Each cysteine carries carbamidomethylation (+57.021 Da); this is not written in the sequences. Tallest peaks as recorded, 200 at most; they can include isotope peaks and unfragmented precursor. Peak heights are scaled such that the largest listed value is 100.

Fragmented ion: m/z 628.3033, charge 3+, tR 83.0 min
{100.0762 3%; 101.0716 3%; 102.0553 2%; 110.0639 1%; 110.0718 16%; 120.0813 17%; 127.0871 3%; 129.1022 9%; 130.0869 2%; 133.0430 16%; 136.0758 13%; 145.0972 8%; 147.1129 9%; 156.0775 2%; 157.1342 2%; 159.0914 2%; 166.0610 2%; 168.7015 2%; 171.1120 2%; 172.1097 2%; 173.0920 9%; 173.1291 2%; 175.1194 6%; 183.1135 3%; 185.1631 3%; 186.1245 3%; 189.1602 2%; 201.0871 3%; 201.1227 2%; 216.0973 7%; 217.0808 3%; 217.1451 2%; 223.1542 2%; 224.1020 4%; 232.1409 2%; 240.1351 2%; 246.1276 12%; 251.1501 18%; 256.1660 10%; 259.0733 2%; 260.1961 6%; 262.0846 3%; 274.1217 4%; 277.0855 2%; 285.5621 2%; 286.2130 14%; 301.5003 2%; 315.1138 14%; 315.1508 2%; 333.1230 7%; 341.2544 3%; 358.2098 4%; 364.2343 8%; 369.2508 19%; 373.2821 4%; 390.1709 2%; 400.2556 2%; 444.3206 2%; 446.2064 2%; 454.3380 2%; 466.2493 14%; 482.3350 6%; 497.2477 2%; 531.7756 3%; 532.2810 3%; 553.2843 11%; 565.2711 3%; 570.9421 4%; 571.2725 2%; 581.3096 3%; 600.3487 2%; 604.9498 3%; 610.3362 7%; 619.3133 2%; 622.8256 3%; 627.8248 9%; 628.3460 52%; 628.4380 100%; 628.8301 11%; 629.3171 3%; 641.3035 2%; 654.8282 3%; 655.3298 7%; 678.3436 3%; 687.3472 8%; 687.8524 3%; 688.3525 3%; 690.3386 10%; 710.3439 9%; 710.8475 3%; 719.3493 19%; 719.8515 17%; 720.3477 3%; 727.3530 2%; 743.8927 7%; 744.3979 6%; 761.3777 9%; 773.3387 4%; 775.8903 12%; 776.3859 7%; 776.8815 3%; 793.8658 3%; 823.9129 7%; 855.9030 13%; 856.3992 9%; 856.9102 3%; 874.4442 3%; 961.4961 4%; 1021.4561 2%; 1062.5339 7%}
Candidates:
1) ATCIEM[+15.9949]VTSLAHSPHGR (99%)
Mass error: +2.9 ppm
Share of listed intensity explained: 38%
Backbone bonds with an ion: 13 of 16
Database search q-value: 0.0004
Residues the ladder does not order: A1-T2, S9-L10, P14-H15
Explained peaks: 102.06: Imm-E, 110.07: Imm-H, 133.04: Imm-C(cam), 145.10: a2, 173.09: b2, 175.12: y1, 232.14: y2, 315.11: b3-H2O, 333.12: b3, 390.17: internal-IEM[+15.9949], 446.21: b4, 466.25: y4, 531.78: y10 2+, 532.28: y10 2+ isotope, 553.28: y5, 570.94: y15 3+, 571.27: y15 3+ isotope, 581.31: y11 2+, 622.83: y12-CH4SO 2+, 654.83: y12 2+, 687.35: y13-CH4SO 2+, 687.85: y13-CH4SO 2+ isotope, 688.35: y13-CH4SO 2+ 2nd isotope, 690.34: y6, 710.34: y13-H2O 2+, 710.85: y13-H2O 2+ isotope, 719.35: y13 2+, 719.85: y13 2+ isotope, 720.35: y13 2+ 2nd isotope, 743.89: y14-CH4SO 2+, 744.40: y14-CH4SO 2+ isotope, 761.38: y7, 775.89: y14 2+, 776.39: y14 2+ isotope, 776.88: y14 2+ 2nd isotope, 855.90: y15 2+, 856.40: y15 2+ isotope, 961.50: y9, 1062.53: y10

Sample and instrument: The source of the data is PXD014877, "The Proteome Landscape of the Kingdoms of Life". Sample details: organism: Gallus gallus; fraction: high-pH fraction 7. Protein digestion was performed with trypsin. Fragmentation: HCD; instrument: Q Exactive.